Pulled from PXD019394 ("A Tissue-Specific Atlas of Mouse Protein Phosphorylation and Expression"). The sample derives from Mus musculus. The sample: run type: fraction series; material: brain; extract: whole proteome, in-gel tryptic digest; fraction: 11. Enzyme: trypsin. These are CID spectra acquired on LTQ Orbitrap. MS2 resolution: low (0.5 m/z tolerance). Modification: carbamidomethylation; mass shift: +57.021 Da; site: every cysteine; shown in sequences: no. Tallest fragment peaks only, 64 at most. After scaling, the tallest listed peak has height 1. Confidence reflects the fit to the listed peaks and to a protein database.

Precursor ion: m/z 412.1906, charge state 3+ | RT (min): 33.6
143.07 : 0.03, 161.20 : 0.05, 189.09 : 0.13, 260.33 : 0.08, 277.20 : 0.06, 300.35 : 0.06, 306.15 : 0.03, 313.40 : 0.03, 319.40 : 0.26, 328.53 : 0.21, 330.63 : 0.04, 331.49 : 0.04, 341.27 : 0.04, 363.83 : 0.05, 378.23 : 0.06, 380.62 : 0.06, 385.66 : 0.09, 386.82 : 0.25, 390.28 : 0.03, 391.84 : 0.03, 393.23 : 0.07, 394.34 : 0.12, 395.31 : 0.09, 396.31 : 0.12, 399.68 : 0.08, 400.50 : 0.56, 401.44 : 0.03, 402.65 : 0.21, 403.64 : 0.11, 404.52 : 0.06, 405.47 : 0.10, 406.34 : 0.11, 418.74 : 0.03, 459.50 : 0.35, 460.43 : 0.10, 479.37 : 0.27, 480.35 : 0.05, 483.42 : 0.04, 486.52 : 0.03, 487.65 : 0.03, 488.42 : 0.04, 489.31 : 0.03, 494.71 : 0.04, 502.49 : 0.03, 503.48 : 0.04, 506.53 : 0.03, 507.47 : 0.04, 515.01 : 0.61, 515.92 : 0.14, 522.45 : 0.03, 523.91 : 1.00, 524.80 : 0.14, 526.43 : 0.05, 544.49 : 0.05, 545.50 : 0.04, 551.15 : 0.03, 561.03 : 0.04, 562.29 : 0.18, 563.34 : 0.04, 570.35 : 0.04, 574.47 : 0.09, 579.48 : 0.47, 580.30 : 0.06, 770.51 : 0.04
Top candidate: STEFN[Deamidated]EHELK 98%
Modifications: deamidation on N5; Error: -1.1 ppm; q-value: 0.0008; Source protein: Visinin-like protein 1 (Vsnl1, P62761); Protein positions: 19-28; Precursor neutral mass: 1233.550 Da
Explained peaks:
189.09 b2+
260.33 y2+
319.40 y5-H2O++
328.53 y5++
385.66 y6++
406.34 p-H2O+++
459.50 y7++
479.37 b8-H2O++
515.01 y8-H2O++
523.91 y8++
526.43 y4+
562.29 b5-H2O+
563.34 b5-H2O+ isotope
574.47 y9++
770.51 y6+